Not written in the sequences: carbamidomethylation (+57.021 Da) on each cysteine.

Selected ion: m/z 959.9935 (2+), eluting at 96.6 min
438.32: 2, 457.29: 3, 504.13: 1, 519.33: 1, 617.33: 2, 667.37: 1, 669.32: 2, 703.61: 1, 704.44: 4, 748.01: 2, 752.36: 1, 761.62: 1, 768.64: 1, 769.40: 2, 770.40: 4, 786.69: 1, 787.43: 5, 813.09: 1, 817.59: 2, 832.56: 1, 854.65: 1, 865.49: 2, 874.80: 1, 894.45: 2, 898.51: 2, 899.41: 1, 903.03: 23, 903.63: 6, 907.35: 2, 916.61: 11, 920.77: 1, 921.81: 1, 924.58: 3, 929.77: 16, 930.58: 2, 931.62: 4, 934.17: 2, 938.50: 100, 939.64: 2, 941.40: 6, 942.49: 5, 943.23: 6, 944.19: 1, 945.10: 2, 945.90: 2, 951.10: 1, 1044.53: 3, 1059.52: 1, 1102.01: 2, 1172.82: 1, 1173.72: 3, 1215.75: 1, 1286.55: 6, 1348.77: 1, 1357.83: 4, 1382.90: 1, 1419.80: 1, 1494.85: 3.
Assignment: [+43.0058]-APNVHALELNISCPNVK [85%]
Calculated monoisotopic mass: 1917.9731 Da; Matched intensity: 18%; Bonds covered: 8 of 16; From protein: Dihydroorotate dehydrogenase B (NAD(+)), catalytic subunit (pyrD, P25996); Order taken from the database: P2-V4, A6-L7, N10-I11, S12-C13, P14-K17
Matched peaks: 457.29 -> y4, 704.44 -> y6, 748.01 -> y13++, 903.03 -> y16++, 931.62 -> y8, 1044.53 -> y9, 1173.72 -> y10, 1357.83 -> y12, 1494.85 -> y13

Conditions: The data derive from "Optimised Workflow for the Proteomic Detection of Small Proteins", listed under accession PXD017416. In terms of species, the sample is from Bacillus subtilis subsp. subtilis str. 168. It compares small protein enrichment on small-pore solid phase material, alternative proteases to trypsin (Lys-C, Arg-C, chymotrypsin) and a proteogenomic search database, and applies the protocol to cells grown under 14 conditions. Cells sonicated; optional small-protein enrichment on 8.5 nm pore styrene-divinylbenzene resin; TCEP/iodoacetamide; digestion with trypsin, Lys-C or Arg-C (RapiGest in main experiment); C18 tips; nanoLC C18 20 cm; top20 CID on Orbitrap Elite or top10 HCD on Q Exactive. Enzyme: trypsin. MS2 fragmentation method: CID. MS2 resolution: low (0.5 m/z tolerance).